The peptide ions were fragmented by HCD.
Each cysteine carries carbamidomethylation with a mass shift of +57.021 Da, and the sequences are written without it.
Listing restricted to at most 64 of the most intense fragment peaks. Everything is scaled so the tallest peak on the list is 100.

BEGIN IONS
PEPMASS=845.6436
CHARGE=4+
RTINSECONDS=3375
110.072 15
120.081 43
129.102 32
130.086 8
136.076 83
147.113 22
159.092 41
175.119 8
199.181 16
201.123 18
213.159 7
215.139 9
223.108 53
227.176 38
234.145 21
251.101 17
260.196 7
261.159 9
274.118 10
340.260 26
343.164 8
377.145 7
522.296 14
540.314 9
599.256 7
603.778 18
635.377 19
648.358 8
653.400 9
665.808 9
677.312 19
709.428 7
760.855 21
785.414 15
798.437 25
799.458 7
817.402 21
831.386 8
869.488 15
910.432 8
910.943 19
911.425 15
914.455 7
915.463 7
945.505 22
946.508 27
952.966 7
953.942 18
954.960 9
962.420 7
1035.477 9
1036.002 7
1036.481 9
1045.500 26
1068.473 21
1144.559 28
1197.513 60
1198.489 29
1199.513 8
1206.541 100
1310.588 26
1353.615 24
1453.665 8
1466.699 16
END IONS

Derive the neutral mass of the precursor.
The neutral mass is 3378.545 Da, from (m/z − 1.00728) × 4.

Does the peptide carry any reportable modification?
No, none.

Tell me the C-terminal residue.
It is lysine (K).

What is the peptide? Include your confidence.
SYSSYHTLEEIYSWIDNFVMEHSDIVSK (0.99)

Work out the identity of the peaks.
H immonium 110.07
F immonium 120.08
y1-H2O 129.10
y1-NH3 130.09
Y immonium 136.08
y1 147.11
W immonium 159.09
internal-IV 213.16
y4-NH3^2+ 215.14
a2 223.11
y2 234.15
b2 251.10
internal-SW 274.12
internal-IDN 343.16
internal-DNF 377.15
b10^2+ 599.26
y6 648.36
y13^2+ 760.86
y7 785.41
y14^2+ 817.40
y15^2+ 910.43
y8 914.46
y8 isotope 915.46
y16^2+ 953.94
y17^2+ 1035.48
y9 1045.50
b9 1068.47
y10 1144.56
b10 1197.51
b11 1310.59

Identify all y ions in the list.
y1, y2, y6, y7, y8, y9, y10, y13, y14, y15, y16 and y17.